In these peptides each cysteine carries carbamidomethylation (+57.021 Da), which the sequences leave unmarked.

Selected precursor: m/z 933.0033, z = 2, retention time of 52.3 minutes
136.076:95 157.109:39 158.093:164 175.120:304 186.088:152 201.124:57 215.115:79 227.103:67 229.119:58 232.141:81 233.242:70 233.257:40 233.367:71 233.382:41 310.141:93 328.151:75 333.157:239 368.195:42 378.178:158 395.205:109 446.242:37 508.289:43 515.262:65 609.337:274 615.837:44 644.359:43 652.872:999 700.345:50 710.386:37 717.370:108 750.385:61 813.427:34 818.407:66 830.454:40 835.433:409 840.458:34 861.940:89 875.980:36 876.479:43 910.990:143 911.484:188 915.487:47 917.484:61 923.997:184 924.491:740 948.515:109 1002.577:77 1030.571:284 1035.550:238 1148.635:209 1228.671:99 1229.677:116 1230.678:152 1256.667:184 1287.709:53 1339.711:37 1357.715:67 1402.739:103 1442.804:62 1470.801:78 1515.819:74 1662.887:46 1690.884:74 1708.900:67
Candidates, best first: {"NAFLDRLSLPETIYGR": "confident"}
Mods: none; Elemental formula: C84H133N23O25; Calculated monoisotopic mass: 1863.9843 Da; Share of listed intensity explained: 88%; Bonds covered: 14 of 15; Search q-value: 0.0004; Protein: Uncharacterized protein (NITINOP_2473, A0A0S4KTS7); Position in protein: 57-72; Organism: Candidatus Nitrospira
Ion assignments: 652.872 -> y11^2, 924.491 -> precursor-17^2, 835.433 -> y7, 175.120 -> y1, 1030.571 -> b9, 609.337 -> y5, 333.157 -> b3, 1035.550 -> y9, 1148.635 -> y10, 923.997 -> precursor-18^2, 1256.667 -> b11, 158.093 -> a2, 378.178 -> y3-17, 1230.678 -> a11 M+2, 186.088 -> b2, 1229.677 -> a11 M+1, 395.205 -> y3, 948.515 -> y8, 717.370 -> b6, 1402.739 -> y12-17, 1228.671 -> a11, 136.076 -> immonium Y, 310.141 -> internal PET-18, 232.141 -> y2, 215.115 -> y2-17, 1470.801 -> b13, 1002.577 -> a9, 328.151 -> internal PET, 1515.819 -> y13-17, 1690.884 -> b15, 1357.715 -> b12, 227.103 -> internal PE, 818.407 -> y7-17, 1442.804 -> a13, 917.484 -> b8, 229.119 -> internal LD, 201.124 -> internal LS, 1287.709 -> y11-17, 700.345 -> b6-17, 1662.887 -> y14-17, 508.289 -> y4, 876.479 -> y15^2 M+1, 644.359 -> y11-17^2, 830.454 -> b7, 157.109 -> y1-18, 1339.711 -> b12-18, 710.386 -> y12^2, 446.242 -> b4, 875.980 -> y15^2, 813.427 -> b7-17, 840.458 -> y14^2

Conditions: In terms of species, the sample is from Candidatus Nitrospira inopinata. The protease here was trypsin. Recorded with HCD fragmentation (instrument: Q Exactive HF).